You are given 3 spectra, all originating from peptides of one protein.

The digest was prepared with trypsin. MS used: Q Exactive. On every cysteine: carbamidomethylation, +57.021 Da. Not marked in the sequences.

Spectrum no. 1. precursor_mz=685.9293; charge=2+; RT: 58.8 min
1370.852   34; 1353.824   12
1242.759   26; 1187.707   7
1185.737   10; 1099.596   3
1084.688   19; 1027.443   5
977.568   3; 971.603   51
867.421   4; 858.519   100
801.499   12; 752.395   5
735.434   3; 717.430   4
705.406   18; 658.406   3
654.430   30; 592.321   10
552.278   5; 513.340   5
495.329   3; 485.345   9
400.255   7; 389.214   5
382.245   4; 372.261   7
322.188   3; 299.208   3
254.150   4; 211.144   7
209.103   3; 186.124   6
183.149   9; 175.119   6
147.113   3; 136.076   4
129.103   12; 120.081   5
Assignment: KGTLIGFPIVGIR
Confidence in the match: 99%
Other candidates: none found
Assigned peaks: 120.08 F immonium, 175.12 y1, 183.15 int PI-CO, 186.12 b2, 211.14 int PI, 372.26 a4, 382.25 b4-H2O, 400.26 b4, 485.35 a5, 495.33 b5-H2O, 513.34 b5, 654.43 y6, 717.43 b7, 801.50 y7, 858.52 y8, 971.60 y9, 1084.69 y10, 1185.74 y11, 1242.76 y12, 1370.85 prec

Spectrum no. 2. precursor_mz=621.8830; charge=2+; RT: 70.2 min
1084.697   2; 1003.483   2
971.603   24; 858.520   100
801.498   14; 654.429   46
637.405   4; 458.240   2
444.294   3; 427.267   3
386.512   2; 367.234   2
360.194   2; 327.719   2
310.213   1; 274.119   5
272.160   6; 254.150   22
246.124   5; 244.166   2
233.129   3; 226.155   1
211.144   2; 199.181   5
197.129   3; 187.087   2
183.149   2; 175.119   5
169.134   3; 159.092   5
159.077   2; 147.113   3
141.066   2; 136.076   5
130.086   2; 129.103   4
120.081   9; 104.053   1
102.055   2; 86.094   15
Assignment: GTLIGFPIVGIR
Confidence in the match: 99%
Other candidates: none found
Assigned peaks: 86.09 L/I immonium, 120.08 F immonium, 141.07 b2-H2O, 159.08 b2, 175.12 y1, 183.15 int PI-CO, 211.14 int PI, 244.17 a3, 254.15 b3-H2O, 272.16 b3, 310.21 int PIV, 327.72 y6^2, 367.23 b4-H2O, 427.27 y4-NH3, 444.29 y4, 637.41 y6-NH3, 654.43 y6, 801.50 y7, 858.52 y8, 971.60 y9, 1084.70 y10

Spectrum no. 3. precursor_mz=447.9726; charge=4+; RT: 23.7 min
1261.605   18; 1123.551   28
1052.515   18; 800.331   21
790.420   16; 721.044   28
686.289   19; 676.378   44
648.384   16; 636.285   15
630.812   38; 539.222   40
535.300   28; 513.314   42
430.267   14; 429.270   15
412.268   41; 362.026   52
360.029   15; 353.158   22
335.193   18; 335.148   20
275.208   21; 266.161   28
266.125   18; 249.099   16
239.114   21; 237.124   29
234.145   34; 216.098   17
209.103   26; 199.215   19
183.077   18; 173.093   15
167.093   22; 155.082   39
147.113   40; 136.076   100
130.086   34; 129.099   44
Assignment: EAISQHADFNYTHKK
Confidence in the match: 99%
Other candidates: none found
Assigned peaks: 130.09 y1-NH3, 136.08 Y immonium, 147.11 y1, 173.09 a2, 183.08 b2-H2O, 209.10 int HA, 216.10 int SQ, 239.11 int TH, 266.13 int QH, 266.16 int HK, 275.21 y2, 335.15 int SQH-H2O, 353.16 int SQH, 412.27 y3, 513.31 y4, 630.81 y10^2, 676.38 y5, 790.42 y6, 1052.52 y8, 1123.55 y9

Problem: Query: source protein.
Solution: Elongation factor G (fusA, A0A0B7GY56, Treponema phagedenis).

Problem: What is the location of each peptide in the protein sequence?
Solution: EAISQHADFNYTHKK (481-495), KGTLIGFPIVGIR (547-559), GTLIGFPIVGIR (548-559).

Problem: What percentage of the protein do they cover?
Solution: Sequence coverage is 4% (28 of 695 residues).